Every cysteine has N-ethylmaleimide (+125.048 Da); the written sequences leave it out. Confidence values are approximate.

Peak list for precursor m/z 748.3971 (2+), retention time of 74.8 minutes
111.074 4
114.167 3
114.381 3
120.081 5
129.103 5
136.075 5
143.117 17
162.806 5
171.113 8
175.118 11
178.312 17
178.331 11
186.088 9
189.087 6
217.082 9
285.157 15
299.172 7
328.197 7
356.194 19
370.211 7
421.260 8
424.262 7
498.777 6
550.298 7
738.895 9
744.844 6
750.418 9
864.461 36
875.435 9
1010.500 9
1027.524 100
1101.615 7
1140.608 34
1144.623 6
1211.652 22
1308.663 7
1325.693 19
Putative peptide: AVNALYNSLEFVR
Conf.: 0.99
Chemical formula: C68H106N18O20
Monoisotopic mass: 1494.7831 Da
Error: -2.3 ppm
Matched intensity: 75%
Cleavages seen: 9 of 12
Termini: one end was not made by the enzyme
Order taken from the database: A1-V2, S8-L9, F11-V12
Annotation:
111.074 4 ?
114.167 3 ?
114.381 3 ?
120.081 5 immonium F
129.103 5 ?
136.075 5 immonium Y
143.117 17 a2
162.806 5 ?
171.113 8 b2
175.118 11 y1
178.312 17 ?
178.331 11 ?
186.088 9 internal NA
189.087 6 ?
217.082 9 ?
285.157 15 b3
299.172 7 internal NAL
328.197 7 a4
356.194 19 b4
370.211 7 ?
421.260 8 y3
424.262 7 ?
498.777 6 ?
550.298 7 y4
738.895 9 ?
744.844 6 ?
750.418 9 y6
864.461 36 y7
875.435 9 ?
1010.500 9 y8-NH3
1027.524 100 y8
1101.615 7 ?
1140.608 34 y9
1144.623 6 ?
1211.652 22 y10
1308.663 7 y11-NH3
1325.693 19 y11

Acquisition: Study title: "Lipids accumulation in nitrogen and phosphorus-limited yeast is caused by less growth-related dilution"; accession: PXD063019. Species in the dataset: Yarrowia lipolytica and Rhodotorula toruloides. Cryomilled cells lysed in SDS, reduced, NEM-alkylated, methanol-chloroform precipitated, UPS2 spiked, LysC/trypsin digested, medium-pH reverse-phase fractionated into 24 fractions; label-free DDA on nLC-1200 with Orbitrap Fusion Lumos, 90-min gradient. The sample: strain: IFO0880; material: cells; method: label-free data-dependent acquisition, Orbitrap Fusion Lumos. Proteolytic enzyme: trypsin. Spectra were acquired by HCD fragmentation.